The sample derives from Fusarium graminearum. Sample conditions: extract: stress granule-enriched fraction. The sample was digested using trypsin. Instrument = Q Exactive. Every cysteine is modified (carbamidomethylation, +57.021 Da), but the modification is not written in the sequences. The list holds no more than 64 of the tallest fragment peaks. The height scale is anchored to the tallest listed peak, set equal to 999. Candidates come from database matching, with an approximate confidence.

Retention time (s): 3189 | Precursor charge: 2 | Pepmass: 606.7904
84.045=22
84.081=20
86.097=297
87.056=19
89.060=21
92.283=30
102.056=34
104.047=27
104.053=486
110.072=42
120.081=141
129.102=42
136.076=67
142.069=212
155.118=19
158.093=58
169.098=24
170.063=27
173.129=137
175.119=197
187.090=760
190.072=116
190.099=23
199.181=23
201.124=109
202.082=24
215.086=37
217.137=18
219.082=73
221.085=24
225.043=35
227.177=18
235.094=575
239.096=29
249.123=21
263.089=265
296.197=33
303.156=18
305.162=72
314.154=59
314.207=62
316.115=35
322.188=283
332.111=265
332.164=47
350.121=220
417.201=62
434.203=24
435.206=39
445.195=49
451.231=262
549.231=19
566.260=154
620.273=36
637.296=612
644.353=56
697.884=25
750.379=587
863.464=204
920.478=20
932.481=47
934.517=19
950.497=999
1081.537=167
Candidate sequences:
* MMSLLADEFR, 0.99
Formula: C52H85N13O16S2
Calculated mass: 1211.5679 Da
Cleavages seen: 9 of 9
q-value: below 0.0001
Protein: Uncharacterized protein (FUG_LOCUS337063, A0A2H3HLA7)
Measured neutral mass: 1211.566 Da
Order not fixed by the main ion series: none
Interpreted peaks: 84.05 E-H2O immonium, 86.10 L/I immonium, 102.06 E immonium, 104.05 M immonium, 120.08 F immonium, 158.09 y1-NH3, 173.13 SL-CO internal, 175.12 y1, 199.18 LL-CO internal, 201.12 SL internal, 219.08 MS internal, 227.18 LL internal, 235.09 a2, 263.09 b2, 296.20 SLL-H2O internal, 305.16 y2-NH3, 314.15 MSL-H2O internal, 314.21 SLL internal, 316.12 ADE internal, 322.19 y2, 332.11 b3-H2O, 332.16 MSL internal, 350.12 b3, 434.20 y3-NH3, 445.20 b4-H2O, 451.23 y3, 549.23 y4-NH3, 566.26 y4, 620.27 y5-NH3, 637.30 y5, 750.38 y6, 863.46 y7, 932.48 y8-H2O, 950.50 y8, 1081.54 y9